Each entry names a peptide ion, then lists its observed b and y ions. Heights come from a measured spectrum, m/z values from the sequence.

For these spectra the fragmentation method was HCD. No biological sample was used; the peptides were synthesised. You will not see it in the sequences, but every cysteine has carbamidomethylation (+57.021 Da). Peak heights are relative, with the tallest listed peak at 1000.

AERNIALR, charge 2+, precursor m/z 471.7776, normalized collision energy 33
175.119, 1000 "y1" / 201.087, 80 "b2" / 288.203, 130 "y2" / 357.188, 100 "b3" / 359.240, 140 "y3" / 371.738, 220 "y6^2" / 584.315, 100 "b5" / 586.367, 240 "y5"
655.352, 340 "b6" / 768.436, 200 "b7"

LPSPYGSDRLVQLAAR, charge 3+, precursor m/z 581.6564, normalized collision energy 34
175.119, 70 "y1" / 211.144, 110 "b2" / 298.176, 60 "b3" / 317.193, 20 "y3" / 430.277, 30 "y4" / 463.798, 120 "y8^2" / 521.312, 10 "y9^2" / 558.336, 40 "y5"
564.828, 30 "y10^2" / 593.339, 390 "y11^2" / 657.404, 20 "y6" / 674.870, 410 "y12^2" / 723.397, 1000 "y13^2" / 766.913, 670 "y14^2" / 770.488, 20 "y7" / 815.439, 280 "y15^2"

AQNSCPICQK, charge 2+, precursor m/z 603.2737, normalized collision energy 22
147.113, 70 "y1" / 200.103, 720 "b2" / 275.171, 80 "y2" / 314.146, 150 "b3" / 401.178, 120 "b4" / 435.202, 300 "y3" / 503.726, 220 "y8^2" / 548.286, 20 "y4"
561.209, 220 "b5" / 567.755, 120 "y9^2" / 645.339, 730 "y5" / 771.345, 100 "b7" / 805.370, 270 "y6" / 892.402, 340 "y7" / 931.376, 40 "b8" / 1006.444, 1000 "y8"
1059.435, 50 "b9"

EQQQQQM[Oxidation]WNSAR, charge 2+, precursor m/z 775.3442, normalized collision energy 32
175.119, 403 "y1" / 246.156, 388 "y2" / 258.108, 388 "b2" / 333.188, 776 "y3" / 386.167, 149 "b3" / 447.231, 911 "y4" / 514.226, 60 "b4" / 518.735, 30 "y8^2"
582.764, 30 "y9^2" / 633.310, 1000 "y5" / 642.284, 60 "b5" / 646.794, 45 "y10^2" / 770.343, 30 "b6" / 780.346, 627 "y6" / 908.404, 702 "y7" / 917.378, 15 "b7"
1036.463, 582 "y8" / 1164.521, 418 "y9" / 1292.580, 224 "y10"

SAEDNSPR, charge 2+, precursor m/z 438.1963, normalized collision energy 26
159.076, 490 "b2" / 175.119, 40 "y1" / 272.172, 160 "y2" / 288.119, 60 "b3" / 359.162, 40 "y6^2" / 359.204, 120 "y3" / 394.680, 50 "y7^2" / 403.146, 20 "b4"
473.247, 270 "y4" / 588.274, 570 "y5" / 717.316, 1000 "y6" / 788.353, 50 "y7"

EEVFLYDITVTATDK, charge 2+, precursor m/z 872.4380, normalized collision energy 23
259.092, 320 "b2" / 358.161, 260 "b3" / 363.187, 90 "y3" / 434.225, 90 "y4" / 505.229, 130 "b4" / 535.272, 180 "y5" / 618.313, 240 "b5" / 620.327, 70 "y11^2"
693.861, 110 "y12^2" / 735.388, 270 "y7" / 781.377, 80 "b6" / 848.472, 110 "y8" / 896.404, 80 "b7" / 963.499, 430 "y9" / 1126.563, 1000 "y10" / 1239.647, 510 "y11"
1386.715, 480 "y12" / 1485.784, 100 "y13"

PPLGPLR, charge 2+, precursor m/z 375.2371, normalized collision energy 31
175.119, 240 "y1" / 195.113, 30 "b2" / 288.203, 30 "y2" / 326.711, 440 "y6^2" / 365.218, 30 "b4" / 385.256, 70 "y3" / 442.277, 670 "y4" / 555.361, 560 "y5"
652.414, 1000 "y6"

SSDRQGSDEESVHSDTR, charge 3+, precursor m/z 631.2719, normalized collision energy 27
276.167, 190 "y2" / 308.146, 40 "y5^2" / 401.196, 10 "y7^2" / 465.717, 10 "y8^2" / 478.226, 30 "y4" / 530.239, 20 "y9^2" / 589.731, 10 "b11^2" / 615.284, 60 "y5"
631.279, 1000 "b6" / 707.795, 20 "b13^2" / 801.385, 10 "y7" / 808.825, 190 "b15^2" / 833.338, 20 "b8" / 1091.424, 10 "b10" / 1277.524, 20 "b12"

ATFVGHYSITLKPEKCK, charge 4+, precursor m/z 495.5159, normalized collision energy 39
147.113, 380 "y1" / 173.092, 260 "b2" / 307.143, 420 "y2" / 331.171, 170 "y5^2" / 395.218, 80 "y6^2" / 435.238, 220 "y3" / 501.938, 50 "y12^3" / 502.284, 140 "y8^2"
520.945, 70 "y13^3" / 564.281, 120 "y4" / 602.342, 100 "y10^2" / 661.334, 1000 "y5" / 683.874, 140 "y11^2" / 752.403, 70 "y12^2" / 780.914, 80 "y13^2" / 789.429, 180 "y6"
830.448, 40 "y14^2" / 902.513, 90 "y7" / 1003.560, 100 "y8" / 1116.645, 40 "y9" / 1203.677, 80 "y10" / 1366.740, 60 "y11"

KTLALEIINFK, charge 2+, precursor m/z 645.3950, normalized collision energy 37
147.113, 439 "y1" / 230.150, 244 "b2" / 294.181, 683 "y2" / 343.234, 98 "b3" / 408.224, 1000 "y3" / 414.271, 122 "b4" / 521.308, 634 "y4" / 527.355, 98 "b5"
634.392, 342 "y5" / 656.398, 220 "b6" / 763.435, 268 "y6" / 769.482, 244 "b7" / 876.519, 268 "y7" / 882.566, 73 "b8" / 947.556, 293 "y8" / 996.609, 49 "b9"
1060.640, 244 "y9" / 1161.688, 146 "y10"

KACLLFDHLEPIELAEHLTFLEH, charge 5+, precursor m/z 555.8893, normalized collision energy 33
156.077, 860 "y1" / 200.139, 30 "b2" / 285.119, 140 "y2" / 293.673, 10 "b5^2" / 360.170, 60 "b3" / 366.186, 10 "y9^3" / 398.203, 80 "y3" / 403.880, 20 "y10^3"
448.735, 210 "y7^2" / 473.254, 150 "b4" / 493.250, 320 "b8^2" / 513.256, 100 "y8^2" / 545.272, 70 "y4" / 548.775, 340 "y9^2" / 549.792, 230 "b9^2" / 586.338, 60 "b5"
605.317, 390 "y10^2" / 614.313, 1000 "b10^2" / 646.320, 140 "y5" / 662.840, 630 "b11^2" / 669.838, 220 "y11^2" / 719.382, 90 "b12^2" / 726.380, 20 "y12^2" / 733.407, 20 "b6"
759.404, 100 "y6" / 774.906, 10 "y13^2" / 783.903, 40 "b13^2" / 848.433, 70 "b7" / 896.462, 50 "y7" / 985.492, 40 "b8" / 1025.505, 10 "y8" / 1096.542, 10 "y9"
1098.576, 20 "b9" / 1227.619, 30 "b10"

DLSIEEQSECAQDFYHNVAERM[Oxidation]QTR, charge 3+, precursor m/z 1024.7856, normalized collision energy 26
175.119, 53 "y1" / 229.118, 605 "b2" / 316.150, 947 "b3" / 418.706, 53 "y6^2" / 429.234, 132 "b4" / 454.224, 132 "y7^2" / 558.277, 237 "b5" / 560.780, 132 "y9^2"
629.309, 184 "y10^2" / 687.320, 211 "b6" / 710.841, 184 "y11^2" / 784.375, 421 "y12^2" / 815.378, 53 "b7" / 841.889, 211 "y13^2" / 902.410, 132 "b8" / 905.918, 184 "y14^2"
941.437, 342 "y15^2" / 1021.452, 500 "y16^2" / 1085.973, 500 "y17^2" / 1129.489, 1000 "y18^2" / 1193.519, 684 "y19^2" / 1258.040, 790 "y20^2" / 1322.561, 974 "y21^2" / 1379.103, 79 "y22^2"
1422.619, 105 "y23^2"